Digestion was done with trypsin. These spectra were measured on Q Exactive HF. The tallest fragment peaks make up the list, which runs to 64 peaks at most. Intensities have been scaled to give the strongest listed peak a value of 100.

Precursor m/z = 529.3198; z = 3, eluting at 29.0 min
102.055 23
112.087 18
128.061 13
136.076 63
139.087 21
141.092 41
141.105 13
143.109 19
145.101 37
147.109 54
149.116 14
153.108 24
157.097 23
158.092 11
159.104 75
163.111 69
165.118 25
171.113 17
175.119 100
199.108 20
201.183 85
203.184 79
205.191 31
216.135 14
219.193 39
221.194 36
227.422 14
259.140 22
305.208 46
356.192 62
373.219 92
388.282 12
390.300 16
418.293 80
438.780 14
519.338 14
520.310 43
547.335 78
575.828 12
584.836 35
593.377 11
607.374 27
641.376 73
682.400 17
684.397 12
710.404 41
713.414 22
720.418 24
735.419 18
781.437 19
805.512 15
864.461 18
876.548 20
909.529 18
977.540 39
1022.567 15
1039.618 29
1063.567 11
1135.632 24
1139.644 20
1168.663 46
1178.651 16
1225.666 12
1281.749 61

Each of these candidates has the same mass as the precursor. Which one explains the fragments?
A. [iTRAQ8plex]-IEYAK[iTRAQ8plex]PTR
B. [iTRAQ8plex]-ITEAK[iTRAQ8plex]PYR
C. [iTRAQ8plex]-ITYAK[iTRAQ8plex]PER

Option A.

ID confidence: high
Interpreted peaks: 102.055 = imm E, 112.087 = imm R-NH3, 136.076 = imm Y, 158.092 = y1-NH3, 171.113 = internal-PT-CO, 175.119 = y1, 199.108 = internal-PT, 259.140 = y2-NH3, 356.192 = y3-NH3, 373.219 = y3, 390.300 = a1, 418.293 = b1, 438.780 = y5²⁺, 519.338 = a2, 520.310 = y6²⁺, 547.335 = b2, 575.828 = y7-H2O²⁺, 584.836 = y7²⁺, 607.374 = b5²⁺, 682.400 = a3, 710.404 = b3, 781.437 = b4, 805.512 = y4, 876.548 = y5, 1039.618 = y6, 1168.663 = y7